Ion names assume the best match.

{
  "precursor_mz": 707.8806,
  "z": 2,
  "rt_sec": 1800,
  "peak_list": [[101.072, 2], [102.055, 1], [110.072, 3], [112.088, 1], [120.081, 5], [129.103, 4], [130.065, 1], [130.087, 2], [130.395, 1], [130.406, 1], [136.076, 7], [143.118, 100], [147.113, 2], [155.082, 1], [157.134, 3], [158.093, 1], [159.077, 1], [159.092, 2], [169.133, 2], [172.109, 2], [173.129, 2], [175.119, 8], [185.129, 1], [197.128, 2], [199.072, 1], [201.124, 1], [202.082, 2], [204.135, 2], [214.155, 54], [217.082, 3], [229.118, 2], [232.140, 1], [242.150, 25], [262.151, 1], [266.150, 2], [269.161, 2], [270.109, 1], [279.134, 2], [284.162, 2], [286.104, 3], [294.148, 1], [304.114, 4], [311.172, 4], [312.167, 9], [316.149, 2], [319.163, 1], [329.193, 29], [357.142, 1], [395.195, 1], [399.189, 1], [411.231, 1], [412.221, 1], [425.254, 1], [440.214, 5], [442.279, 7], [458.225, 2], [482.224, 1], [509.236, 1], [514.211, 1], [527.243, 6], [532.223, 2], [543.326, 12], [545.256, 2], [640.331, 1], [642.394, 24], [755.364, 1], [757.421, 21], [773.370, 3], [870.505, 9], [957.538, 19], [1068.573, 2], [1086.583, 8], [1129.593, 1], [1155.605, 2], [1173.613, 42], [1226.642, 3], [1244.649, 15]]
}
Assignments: [(175.119, "y1 +R"), (232.140, "y2 +G"), (329.193, "y3 +P"), (442.279, "y4 +L"), (543.326, "y5 +T"), (642.394, "y6 +V"), (757.421, "y7 +D"), (870.505, "y8 +I"), (957.538, "y9 +S"), (1173.613, "y11 +SE"), (1244.649, "y12 +A"), (242.150, "b2 +[+57.0215]-LA"), (458.225, "b4 +SE"), (545.256, "b5 +S"), (773.370, "b7 +ID"), (158.093, "y1-NH3"), (312.167, "y3-NH3"), (425.254, "y4-NH3"), (1155.605, "y11-H2O"), (1226.642, "y12-H2O"), (311.172, "b3-H2O"), (440.214, "b4-H2O"), (527.243, "b5-H2O"), (640.331, "b6-H2O"), (755.364, "b7-H2O"), (143.118, "a1"), (214.155, "a2"), (155.082, "PG internal"), (159.077, "AS internal"), (173.129, "SI-CO internal"), (199.072, "SE-H2O internal"), (201.124, "SI internal"), (217.082, "SE internal"), (229.118, "ID internal"), (286.104, "SES-H2O internal"), (304.114, "SES internal"), (316.149, "SID internal"), (102.055, "immonium E"), (112.088, "immonium R-NH3")]
Best candidate: [+57.0215]-LASESIDVTLPGR (0.80)
Measured neutral mass: 1413.747 Da

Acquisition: The specimen is from Methylomonas sp. Experimental condition: strain: DH-1; material: cells; medium: nitrate mineral salts medium with 20% methane. Proteins were cut into peptides with trypsin. Mass spectrometer Q Exactive Plus, fragmentation HCD.